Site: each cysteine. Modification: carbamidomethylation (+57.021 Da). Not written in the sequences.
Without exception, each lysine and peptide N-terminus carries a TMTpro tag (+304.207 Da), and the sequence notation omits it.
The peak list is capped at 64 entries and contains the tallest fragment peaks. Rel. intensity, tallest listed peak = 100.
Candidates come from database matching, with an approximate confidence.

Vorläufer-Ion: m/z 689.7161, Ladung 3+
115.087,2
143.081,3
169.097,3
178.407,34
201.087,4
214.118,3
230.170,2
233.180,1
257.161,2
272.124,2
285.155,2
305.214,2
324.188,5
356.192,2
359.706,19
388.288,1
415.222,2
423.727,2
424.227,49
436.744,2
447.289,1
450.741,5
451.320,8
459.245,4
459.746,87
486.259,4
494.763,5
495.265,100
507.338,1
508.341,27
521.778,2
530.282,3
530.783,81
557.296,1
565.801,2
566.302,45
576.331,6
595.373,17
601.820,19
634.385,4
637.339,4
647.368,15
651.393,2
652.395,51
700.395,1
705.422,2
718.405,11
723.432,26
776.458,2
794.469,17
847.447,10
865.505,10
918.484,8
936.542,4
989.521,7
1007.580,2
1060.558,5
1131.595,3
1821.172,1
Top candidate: AAEAAEAAAAAAAAGSGK (0.99)
Modified residues: only the fixed ones | Calculated monoisotopic mass: 2066.1253 Da | Intensity explained: 33% | Bond coverage: 16 of 17 | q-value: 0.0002 | Source protein: Zinc finger TRAF-type-containing protein 1 (ZFTRAF1, P0DTL6) | Protein positions: 83-100 | Taxon: Homo sapiens | Observed mass: 2066.126 Da | Order taken from the database: A1-A2
Peak assignments: y1 (451.320); y2 (508.341); y3 (595.373); y4 (652.395); y5 (723.432); y6 (794.469); y7 (865.505); y8 (936.542); y9 (1007.580); b2 (447.289); b3 (576.331); b4 (647.368); b5 (718.405); b6 (847.447); b7 (918.484); b8 (989.521); b9 (1060.558); b10 (1131.595); y4-H2O (634.385); y5-H2O (705.422); y6-H2O (776.458); b5-H2O (700.395); AAA internal (214.118); AEA internal (272.124); AAAA internal (285.155); intact tag (305.214)

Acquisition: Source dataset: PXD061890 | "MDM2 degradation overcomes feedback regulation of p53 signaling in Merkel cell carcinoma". Taxonomy: Homo sapiens. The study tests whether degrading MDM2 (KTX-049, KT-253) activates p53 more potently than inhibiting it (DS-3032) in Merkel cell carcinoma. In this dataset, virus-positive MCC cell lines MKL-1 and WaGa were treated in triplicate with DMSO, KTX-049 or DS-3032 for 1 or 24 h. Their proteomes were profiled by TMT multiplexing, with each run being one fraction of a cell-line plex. The digest was prepared with trypsin. Mass spectrometer Orbitrap Fusion Lumos, fragmentation HCD.